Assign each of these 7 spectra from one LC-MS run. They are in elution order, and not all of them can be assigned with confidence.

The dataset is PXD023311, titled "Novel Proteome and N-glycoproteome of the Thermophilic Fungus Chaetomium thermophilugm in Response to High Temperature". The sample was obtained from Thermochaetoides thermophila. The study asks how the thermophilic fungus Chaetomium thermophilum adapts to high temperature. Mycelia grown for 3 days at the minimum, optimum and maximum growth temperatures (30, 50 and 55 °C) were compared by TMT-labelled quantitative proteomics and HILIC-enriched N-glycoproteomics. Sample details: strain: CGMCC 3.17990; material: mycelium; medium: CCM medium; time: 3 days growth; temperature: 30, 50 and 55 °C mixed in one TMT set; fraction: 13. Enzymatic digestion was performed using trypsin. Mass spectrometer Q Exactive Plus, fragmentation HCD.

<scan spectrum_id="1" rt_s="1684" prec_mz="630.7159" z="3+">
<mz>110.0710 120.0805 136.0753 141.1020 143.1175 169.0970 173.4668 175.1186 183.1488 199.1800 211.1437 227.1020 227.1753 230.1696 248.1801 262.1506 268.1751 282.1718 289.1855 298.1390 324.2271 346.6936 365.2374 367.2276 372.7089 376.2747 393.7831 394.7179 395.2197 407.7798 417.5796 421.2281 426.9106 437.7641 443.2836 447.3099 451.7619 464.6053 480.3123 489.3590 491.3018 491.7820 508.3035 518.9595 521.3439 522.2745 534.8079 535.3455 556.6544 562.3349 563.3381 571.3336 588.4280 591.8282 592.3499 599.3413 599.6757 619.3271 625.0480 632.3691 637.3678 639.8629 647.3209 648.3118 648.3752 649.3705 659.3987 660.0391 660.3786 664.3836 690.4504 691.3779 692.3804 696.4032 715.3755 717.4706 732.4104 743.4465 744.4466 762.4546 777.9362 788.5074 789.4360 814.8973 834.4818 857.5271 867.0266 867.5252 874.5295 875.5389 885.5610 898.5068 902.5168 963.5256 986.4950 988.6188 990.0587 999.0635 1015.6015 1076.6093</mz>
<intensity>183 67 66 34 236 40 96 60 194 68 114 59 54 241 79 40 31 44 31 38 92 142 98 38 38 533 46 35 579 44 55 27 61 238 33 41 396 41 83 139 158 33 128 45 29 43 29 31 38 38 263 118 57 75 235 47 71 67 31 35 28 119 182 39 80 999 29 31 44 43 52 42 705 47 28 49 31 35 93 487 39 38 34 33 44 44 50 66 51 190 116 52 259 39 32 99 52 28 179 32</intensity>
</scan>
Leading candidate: no confident match

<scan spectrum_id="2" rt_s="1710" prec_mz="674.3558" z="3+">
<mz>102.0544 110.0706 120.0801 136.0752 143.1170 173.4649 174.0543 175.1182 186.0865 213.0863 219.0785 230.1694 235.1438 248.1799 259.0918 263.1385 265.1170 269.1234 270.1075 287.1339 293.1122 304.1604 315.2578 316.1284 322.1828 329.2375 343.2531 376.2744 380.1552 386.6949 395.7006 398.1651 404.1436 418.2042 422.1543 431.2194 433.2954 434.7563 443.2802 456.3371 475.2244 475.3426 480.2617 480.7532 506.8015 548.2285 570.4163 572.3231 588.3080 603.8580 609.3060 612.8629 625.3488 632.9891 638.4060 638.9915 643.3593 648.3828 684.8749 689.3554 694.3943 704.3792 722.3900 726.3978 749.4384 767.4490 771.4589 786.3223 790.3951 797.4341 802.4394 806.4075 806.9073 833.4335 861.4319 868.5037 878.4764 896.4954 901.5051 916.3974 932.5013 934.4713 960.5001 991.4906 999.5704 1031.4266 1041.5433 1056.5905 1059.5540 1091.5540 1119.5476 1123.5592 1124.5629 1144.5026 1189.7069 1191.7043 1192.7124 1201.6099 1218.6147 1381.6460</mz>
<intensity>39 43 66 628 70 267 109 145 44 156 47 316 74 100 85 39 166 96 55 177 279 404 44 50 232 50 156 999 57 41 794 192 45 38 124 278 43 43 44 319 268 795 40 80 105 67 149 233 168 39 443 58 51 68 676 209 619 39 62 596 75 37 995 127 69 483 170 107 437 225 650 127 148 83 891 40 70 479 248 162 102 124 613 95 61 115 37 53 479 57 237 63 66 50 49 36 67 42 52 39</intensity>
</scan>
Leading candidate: [+229.1629]-VNEAM[+15.9949]AVYEEYVK[+229.1629] isolated at M+2
Probability: 0.99
Peak annotations: {"376.2744": "y1", "475.3426": "y2", "638.4060": "y3", "767.4490": "y4", "896.4954": "y5", "1059.5540": "y6", "329.2375": "b1", "443.2802": "b2", "572.3231": "b3", "643.3593": "b4", "790.3951": "b5", "861.4319": "b6", "960.5001": "b7", "1123.5592": "b8", "1381.6460": "b10", "749.4384": "y4-H2O", "878.4764": "y5-H2O", "1041.5433": "y6-H2O", "625.3488": "b4-H2O", "726.3978": "b5-CH4SO", "797.4341": "b6-CH4SO", "833.4335": "a6", "932.5013": "a7", "404.1436": "int. YEE-H2O", "422.1543": "int. YEE", "102.0544": "imm. E", "136.0752": "imm. Y", "230.1694": "cleaved tag", "1124.5629": "b8+i"}

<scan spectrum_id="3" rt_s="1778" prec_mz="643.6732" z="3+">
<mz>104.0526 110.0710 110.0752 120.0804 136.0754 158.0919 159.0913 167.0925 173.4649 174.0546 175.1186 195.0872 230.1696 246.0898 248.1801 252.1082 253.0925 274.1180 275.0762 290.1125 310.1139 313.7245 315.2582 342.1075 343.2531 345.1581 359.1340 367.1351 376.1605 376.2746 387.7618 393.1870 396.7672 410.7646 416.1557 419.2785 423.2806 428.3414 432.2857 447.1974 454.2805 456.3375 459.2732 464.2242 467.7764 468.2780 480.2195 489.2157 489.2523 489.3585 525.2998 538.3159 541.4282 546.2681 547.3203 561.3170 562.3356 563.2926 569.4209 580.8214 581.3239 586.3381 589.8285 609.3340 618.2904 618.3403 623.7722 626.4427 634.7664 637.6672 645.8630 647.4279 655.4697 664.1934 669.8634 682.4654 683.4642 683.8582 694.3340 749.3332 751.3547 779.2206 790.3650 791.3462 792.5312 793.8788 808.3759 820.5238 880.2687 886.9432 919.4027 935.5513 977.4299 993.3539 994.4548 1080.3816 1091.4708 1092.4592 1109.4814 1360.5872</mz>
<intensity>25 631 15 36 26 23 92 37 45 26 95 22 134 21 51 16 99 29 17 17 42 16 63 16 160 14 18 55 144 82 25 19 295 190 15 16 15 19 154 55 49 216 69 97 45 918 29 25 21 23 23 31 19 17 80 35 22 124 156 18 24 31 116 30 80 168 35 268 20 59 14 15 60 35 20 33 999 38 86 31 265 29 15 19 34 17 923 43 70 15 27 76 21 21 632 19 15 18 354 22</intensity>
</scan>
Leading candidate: [+229.1629]-IILGGHDWGGMVAW[+31.9898]R
Probability: 0.90
Peak annotations: {"175.1186": "y1", "393.1870": "y2", "464.2242": "y3", "563.2926": "y4", "694.3340": "y5", "751.3547": "y6", "808.3759": "y7", "994.4548": "y8", "1109.4814": "y9", "623.7722": "y10^2", "1360.5872": "y12", "793.8788": "y14^2", "343.2531": "b1", "456.3375": "b2", "569.4209": "b3", "626.4427": "b4", "683.4642": "b5", "820.5238": "b6", "410.7646": "b6^2", "935.5513": "b7", "468.2780": "b7^2", "561.3170": "b8^2", "589.8285": "b9^2", "618.3403": "b10^2", "683.8582": "b11^2", "158.0919": "y1-NH3", "376.1605": "y2-NH3", "447.1974": "y3-NH3", "546.2681": "y4-NH3", "791.3462": "y7-NH3", "977.4299": "y8-NH3", "489.2157": "y8-NH3^2", "1091.4708": "y9-H2O", "1092.4592": "y9-NH3", "459.2732": "b7-H2O^2", "580.8214": "b9-H2O^2", "609.3340": "b10-H2O^2", "315.2582": "a1", "428.3414": "a2", "541.4282": "a3", "655.4697": "a5", "792.5312": "a6", "637.6672": "p-H2O^3", "167.0925": "int. GH-CO", "195.0872": "int. GH", "246.0898": "int. GGM", "252.1082": "int. GGH", "253.0925": "int. HD", "290.1125": "int. AW[+31.9898]", "310.1139": "int. GHD", "345.1581": "int. GGMV", "359.1340": "int. DWG", "367.1351": "int. GGHD", "416.1557": "int. DWGG", "104.0526": "imm. M", "110.0710": "imm. H", "159.0913": "imm. W", "230.1696": "cleaved tag", "581.3239": "b9-H2O^2+i"}

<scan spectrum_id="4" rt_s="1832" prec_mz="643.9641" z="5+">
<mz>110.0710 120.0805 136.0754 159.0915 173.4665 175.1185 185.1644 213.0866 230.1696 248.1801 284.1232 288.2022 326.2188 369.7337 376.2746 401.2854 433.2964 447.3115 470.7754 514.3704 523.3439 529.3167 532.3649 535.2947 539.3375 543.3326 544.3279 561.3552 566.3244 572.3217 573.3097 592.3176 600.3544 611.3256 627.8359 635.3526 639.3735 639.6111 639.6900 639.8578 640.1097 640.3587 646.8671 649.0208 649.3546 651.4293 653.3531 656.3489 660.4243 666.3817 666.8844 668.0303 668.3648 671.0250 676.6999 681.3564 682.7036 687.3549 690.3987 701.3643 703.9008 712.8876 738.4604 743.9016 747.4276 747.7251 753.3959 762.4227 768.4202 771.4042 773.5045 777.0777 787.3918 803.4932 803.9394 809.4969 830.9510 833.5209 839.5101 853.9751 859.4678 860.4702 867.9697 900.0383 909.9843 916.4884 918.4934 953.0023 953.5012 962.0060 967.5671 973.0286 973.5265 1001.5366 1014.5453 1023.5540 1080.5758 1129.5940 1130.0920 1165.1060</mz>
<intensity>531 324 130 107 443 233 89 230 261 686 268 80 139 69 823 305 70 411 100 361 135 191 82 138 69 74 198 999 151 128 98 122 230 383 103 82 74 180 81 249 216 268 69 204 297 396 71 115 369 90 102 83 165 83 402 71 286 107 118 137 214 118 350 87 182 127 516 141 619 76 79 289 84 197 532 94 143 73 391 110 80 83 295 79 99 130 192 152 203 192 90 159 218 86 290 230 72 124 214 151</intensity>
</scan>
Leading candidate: [+229.1629]-ALEFLHENAGLVHGNLTPDAILVNAK[+229.1629] isolated at M+1
Probability: 0.99
Peak annotations: {"376.2746": "y1", "447.3115": "y2", "561.3552": "y3", "660.4243": "y4", "773.5045": "y5", "543.3326": "b3", "690.3987": "b4", "803.4932": "b5", "470.7754": "b6^2", "535.2947": "b7^2", "592.3176": "b8^2", "627.8359": "b9^2", "656.3489": "b10^2", "712.8876": "b11^2", "762.4227": "b12^2", "830.9510": "b13^2", "859.4678": "b14^2", "573.3097": "b14^3", "916.4884": "b15^2", "611.3256": "b15^3", "973.0286": "b16^2", "649.0208": "b16^3", "1023.5540": "b17^2", "682.7036": "b17^3", "1129.5940": "b19^2", "753.3959": "b19^3", "1165.1060": "b20^2", "777.0777": "b20^3", "544.3279": "y3-NH3", "1014.5453": "b17-H2O^2", "640.3587": "p-NH3^5", "213.0866": "int. PD", "284.1232": "int. PDA", "110.0710": "imm. H", "120.0805": "imm. F", "230.1696": "cleaved tag", "649.3546": "b16^3+i", "973.5265": "b16^2+i", "1130.0920": "b19^2+i"}

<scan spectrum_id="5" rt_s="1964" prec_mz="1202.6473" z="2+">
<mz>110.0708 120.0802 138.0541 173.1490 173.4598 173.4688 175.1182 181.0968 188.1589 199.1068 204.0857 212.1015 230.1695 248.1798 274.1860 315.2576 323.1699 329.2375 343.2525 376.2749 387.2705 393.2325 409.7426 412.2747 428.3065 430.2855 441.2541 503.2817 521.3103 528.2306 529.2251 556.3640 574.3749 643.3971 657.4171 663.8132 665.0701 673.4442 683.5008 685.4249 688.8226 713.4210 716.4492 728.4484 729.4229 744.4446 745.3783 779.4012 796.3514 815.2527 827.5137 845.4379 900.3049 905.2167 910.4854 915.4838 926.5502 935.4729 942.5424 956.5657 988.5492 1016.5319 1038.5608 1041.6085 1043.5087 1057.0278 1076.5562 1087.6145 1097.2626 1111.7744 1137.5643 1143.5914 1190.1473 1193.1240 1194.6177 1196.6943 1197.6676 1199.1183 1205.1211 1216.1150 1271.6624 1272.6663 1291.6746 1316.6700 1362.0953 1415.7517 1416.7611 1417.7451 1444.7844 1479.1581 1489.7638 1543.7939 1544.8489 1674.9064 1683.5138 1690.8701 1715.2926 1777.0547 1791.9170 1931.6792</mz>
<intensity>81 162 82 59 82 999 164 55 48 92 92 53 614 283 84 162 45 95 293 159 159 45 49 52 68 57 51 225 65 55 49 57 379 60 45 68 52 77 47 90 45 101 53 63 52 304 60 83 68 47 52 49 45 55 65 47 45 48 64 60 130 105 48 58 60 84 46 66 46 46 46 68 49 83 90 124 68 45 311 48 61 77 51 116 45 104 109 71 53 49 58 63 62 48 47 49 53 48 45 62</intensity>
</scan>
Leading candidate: [+229.1629]-IC[+57.0215]PIFQVSNVTGENLDLVR isolated at M+1
Probability: 0.99
Peak annotations: {"175.1182": "y1", "274.1860": "y2", "387.2705": "y3", "729.4229": "y6", "915.4838": "y8", "1016.5319": "y9", "1316.6700": "y12", "1415.7517": "y13", "1543.7939": "y14", "1690.8701": "y15", "343.2525": "b1", "503.2817": "b2", "713.4210": "b4", "988.5492": "b6", "1087.6145": "b7", "1271.6624": "b9-NH3", "315.2576": "a1", "685.4249": "a4", "1193.1240": "p-H2O^2", "120.0802": "imm. F", "230.1695": "cleaved tag", "1272.6663": "b9-NH3+i", "1416.7611": "y13+i"}

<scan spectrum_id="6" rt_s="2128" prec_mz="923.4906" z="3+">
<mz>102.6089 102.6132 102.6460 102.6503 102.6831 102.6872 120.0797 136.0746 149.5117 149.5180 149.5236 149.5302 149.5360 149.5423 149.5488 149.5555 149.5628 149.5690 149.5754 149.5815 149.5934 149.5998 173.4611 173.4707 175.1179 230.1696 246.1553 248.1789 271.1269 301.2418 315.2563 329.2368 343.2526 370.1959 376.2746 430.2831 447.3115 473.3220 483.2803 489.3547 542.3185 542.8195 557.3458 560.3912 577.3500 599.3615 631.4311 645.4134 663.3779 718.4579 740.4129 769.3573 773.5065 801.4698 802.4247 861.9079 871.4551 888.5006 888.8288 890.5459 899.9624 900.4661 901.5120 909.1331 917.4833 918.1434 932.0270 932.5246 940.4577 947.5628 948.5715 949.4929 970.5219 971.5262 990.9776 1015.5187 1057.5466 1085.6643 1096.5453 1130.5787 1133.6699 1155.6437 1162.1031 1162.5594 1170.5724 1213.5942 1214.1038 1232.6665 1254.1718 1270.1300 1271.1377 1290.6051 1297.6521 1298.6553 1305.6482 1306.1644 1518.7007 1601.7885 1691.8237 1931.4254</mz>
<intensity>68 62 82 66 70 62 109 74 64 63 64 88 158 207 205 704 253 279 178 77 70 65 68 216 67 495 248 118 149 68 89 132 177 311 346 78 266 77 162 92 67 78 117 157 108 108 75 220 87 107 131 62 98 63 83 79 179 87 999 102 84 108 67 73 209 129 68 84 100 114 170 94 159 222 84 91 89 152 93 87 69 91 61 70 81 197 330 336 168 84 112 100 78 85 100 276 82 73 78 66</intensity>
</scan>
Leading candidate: [+229.1629]-LSFYMVSAGEEAVSVGTASALAK[+229.1629] plus a sodium ion in place of a proton (+21.982 Da), site not determined
Probability: 0.90
Peak annotations: {"376.2746": "y1", "447.3115": "y2", "560.3912": "y3", "631.4311": "y4", "718.4579": "y5", "890.5459": "y7", "947.5628": "y8", "1133.6699": "y10", "899.9624": "y17^2", "949.4929": "y18^2", "1096.5453": "y20^2", "1213.5942": "y22^2", "343.2526": "b1", "430.2831": "b2", "577.3500": "b3", "740.4129": "b4", "871.4551": "b5", "970.5219": "b6", "1057.5466": "b7", "1518.7007": "b12-H2O", "315.2563": "a1", "917.4833": "p-H2O^3", "120.0797": "imm. F", "136.0746": "imm. Y", "230.1696": "cleaved tag", "900.4661": "y17^2+i", "1214.1038": "y22^2+i"}

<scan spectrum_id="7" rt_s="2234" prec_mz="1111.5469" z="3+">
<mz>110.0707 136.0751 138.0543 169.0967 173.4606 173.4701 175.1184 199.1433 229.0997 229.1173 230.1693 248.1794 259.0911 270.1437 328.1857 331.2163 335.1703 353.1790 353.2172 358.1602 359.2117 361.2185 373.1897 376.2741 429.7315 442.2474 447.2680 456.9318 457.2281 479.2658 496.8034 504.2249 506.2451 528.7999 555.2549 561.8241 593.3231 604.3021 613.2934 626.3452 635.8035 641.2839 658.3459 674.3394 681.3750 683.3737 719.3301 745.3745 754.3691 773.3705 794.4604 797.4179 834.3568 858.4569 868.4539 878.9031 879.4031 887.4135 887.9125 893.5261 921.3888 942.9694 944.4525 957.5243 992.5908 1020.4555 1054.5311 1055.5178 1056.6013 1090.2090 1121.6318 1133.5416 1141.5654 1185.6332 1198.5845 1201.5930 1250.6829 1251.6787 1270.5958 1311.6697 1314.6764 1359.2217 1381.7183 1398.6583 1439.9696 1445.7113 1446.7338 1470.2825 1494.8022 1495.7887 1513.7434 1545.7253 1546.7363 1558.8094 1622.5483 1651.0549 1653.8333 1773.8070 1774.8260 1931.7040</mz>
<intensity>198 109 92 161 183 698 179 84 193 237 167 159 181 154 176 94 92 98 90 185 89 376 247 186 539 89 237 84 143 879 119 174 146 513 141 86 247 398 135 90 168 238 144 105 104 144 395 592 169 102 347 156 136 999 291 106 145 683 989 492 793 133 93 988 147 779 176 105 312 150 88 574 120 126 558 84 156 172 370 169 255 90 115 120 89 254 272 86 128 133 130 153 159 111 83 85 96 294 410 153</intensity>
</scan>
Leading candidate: [+229.1629]-EM[+15.9949]PAAIVVEEMIPMFQHLVSDDQDSVR isolated at M+1
Probability: 0.99
Peak annotations: {"175.1184": "y1", "361.2185": "y3", "604.3021": "y5", "719.3301": "y6", "834.3568": "y7", "921.3888": "y8", "1020.4555": "y9", "1133.5416": "y10", "1270.5958": "y11", "635.8035": "y11^2", "1398.6583": "y12", "1545.7253": "y13", "773.3705": "y13^2", "1773.8070": "y15", "887.4135": "y15^2", "359.2117": "b1", "506.2451": "b2", "674.3394": "b4", "745.3745": "b5", "858.4569": "b6", "957.5243": "b7", "1056.6013": "b8", "1185.6332": "b9", "1314.6764": "b10", "1445.7113": "b11", "1558.8094": "b12", "878.9031": "y15-NH3^2", "442.2474": "b2-CH4SO", "681.3750": "b5-CH4SO", "794.4604": "b6-CH4SO", "893.5261": "b7-CH4SO", "992.5908": "b8-CH4SO", "1121.6318": "b9-CH4SO", "1250.6829": "b10-CH4SO", "1381.7183": "b11-CH4SO", "1494.8022": "b12-CH4SO", "331.2163": "a1", "169.0967": "int. PA", "199.1433": "int. VV", "229.0997": "int. PM", "229.1173": "int. VE", "259.0911": "int. EE", "328.1857": "int. VVE", "353.2172": "int. PAAI", "358.1602": "int. VEE", "457.2281": "int. VVEE", "504.2249": "int. PMFQ", "641.2839": "int. PMFQH", "754.3691": "int. PMFQHL", "110.0707": "imm. H", "230.1693": "cleaved tag", "879.4031": "y15-NH3^2+i", "887.9125": "y15^2+i", "1251.6787": "b10-CH4SO+i", "1546.7363": "y13+i"}